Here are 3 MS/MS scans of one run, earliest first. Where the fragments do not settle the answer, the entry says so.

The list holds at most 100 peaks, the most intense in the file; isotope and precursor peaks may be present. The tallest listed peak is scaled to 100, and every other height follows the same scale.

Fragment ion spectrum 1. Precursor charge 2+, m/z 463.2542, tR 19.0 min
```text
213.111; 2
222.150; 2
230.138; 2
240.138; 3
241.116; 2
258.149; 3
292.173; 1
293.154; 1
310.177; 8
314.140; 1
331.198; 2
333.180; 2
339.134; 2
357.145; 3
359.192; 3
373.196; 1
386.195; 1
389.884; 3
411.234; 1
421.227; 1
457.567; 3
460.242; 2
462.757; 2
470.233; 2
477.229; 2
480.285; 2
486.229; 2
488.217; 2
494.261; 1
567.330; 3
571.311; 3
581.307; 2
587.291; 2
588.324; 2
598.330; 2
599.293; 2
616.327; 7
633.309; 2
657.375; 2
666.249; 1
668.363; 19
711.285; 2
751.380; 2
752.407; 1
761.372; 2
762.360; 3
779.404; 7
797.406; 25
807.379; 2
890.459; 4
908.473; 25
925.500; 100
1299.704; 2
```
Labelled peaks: 310.177 y2 +YK, 480.285 y4 +GL, 668.363 y6 +TS, 797.406 y7 +E, 258.149 b2 +KE, 359.192 b3 +T, 616.327 b6 +SGL, 779.404 b7 +Y, 293.154 y2-17, 240.138 b2-18, 241.116 b2-17, 486.229 b5-17, 598.330 b6-18, 599.293 b6-17, 761.372 b7-18, 762.360 b7-17, 331.198 a3, 925.500 precursor
Potential peptides: {"KETSGLYK": "highly likely"}
Modifications: none; Elemental formula: C41H68N10O14; Calculated monoisotopic mass: 924.4916 Da; Precursor error: +2.4 ppm; Backbone bonds with an ion: 6 of 7; Precursor neutral mass: 924.494 Da

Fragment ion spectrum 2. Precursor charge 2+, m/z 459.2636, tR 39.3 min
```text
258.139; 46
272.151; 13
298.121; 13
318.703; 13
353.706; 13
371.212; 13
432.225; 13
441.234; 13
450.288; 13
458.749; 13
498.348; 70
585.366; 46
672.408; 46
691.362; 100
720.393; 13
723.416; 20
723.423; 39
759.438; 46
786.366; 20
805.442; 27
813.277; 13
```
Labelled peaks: 498.348 y4, 585.366 y5 +S, 672.408 y6 +S, 759.438 y7 +S, 371.212 y7-18(2+)
Potential peptides: {"ASSSSPLLR": "highly likely"}
Modifications: none; Elemental formula: C38H68N12O14; Calculated monoisotopic mass: 916.4978 Da; Precursor error: +16.2 ppm; Backbone bonds with an ion: 4 of 8; Precursor neutral mass: 916.513 Da

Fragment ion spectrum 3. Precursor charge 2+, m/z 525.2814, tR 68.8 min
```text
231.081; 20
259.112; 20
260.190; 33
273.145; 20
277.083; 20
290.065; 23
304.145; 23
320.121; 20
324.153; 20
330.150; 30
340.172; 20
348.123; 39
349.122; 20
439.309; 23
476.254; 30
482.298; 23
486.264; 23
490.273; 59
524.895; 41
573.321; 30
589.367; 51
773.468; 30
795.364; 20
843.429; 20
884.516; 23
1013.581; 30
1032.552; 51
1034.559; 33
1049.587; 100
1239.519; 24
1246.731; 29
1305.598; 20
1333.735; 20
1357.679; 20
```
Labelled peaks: none made
Potential peptides: unidentified
Precursor neutral mass: 1048.548 Da

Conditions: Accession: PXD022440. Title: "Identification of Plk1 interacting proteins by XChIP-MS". The biological material was derived from Xenopus laevis. Conditions of this sample: material: chromatin immunoprecipitate from sperm nuclei replicated in egg extract; extract: formaldehyde cross-linked chromatin immunoprecipitation, in-gel tryptic digest. Proteolytic enzyme: trypsin. Run on TripleTOF 4600.